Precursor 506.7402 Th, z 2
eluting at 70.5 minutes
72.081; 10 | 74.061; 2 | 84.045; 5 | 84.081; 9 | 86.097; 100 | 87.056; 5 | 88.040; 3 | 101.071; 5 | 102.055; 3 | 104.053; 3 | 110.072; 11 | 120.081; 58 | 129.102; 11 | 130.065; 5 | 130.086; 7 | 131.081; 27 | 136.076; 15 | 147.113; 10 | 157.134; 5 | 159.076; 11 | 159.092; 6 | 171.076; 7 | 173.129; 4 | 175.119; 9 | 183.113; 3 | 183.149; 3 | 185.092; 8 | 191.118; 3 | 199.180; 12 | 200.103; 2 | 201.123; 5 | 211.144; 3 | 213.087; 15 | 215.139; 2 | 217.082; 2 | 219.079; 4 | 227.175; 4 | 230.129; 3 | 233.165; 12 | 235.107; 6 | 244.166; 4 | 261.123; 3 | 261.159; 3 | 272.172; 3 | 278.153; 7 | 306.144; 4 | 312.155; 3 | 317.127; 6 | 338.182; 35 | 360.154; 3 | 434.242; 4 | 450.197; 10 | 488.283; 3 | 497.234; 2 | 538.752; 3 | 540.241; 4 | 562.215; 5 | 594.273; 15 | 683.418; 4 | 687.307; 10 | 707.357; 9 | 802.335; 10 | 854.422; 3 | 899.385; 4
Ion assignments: 175.119 y1 +R, 338.182 y2 +Y, 540.241 y4 +SD, 687.307 y5 +F, 802.335 y6 +D, 899.385 y7 +P, 450.197 y7++, 211.144 b2 +IP, 183.149 a2, 185.092 int. PD-CO, 213.087 int. PD, 235.107 int. FS, 360.154 int. PDF, 562.215 int. PDFSD, 86.097 Imm-L/I, 88.040 Imm-D, 120.081 Imm-F, 136.076 Imm-Y
Interpretation: IPDFSDYR
Assignment confidence: 0.99
Runners-up: none in contention
Calculated mass: 1011.4662 Da | Error: -0.3 ppm | Intensity explained: 53% | Organism: Dicentrarchus labrax | Precursor neutral mass: 1011.466 Da

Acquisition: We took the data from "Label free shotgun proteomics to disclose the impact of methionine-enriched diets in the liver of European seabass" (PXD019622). The sample was obtained from Dicentrarchus labrax. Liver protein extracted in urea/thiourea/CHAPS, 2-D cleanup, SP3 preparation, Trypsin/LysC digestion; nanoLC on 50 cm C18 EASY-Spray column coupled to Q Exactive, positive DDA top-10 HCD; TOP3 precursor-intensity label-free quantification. Experimental condition: material: liver; time: 85 days of feeding. The proteins underwent trypsin digestion. Instrument of acquisition: Q Exactive.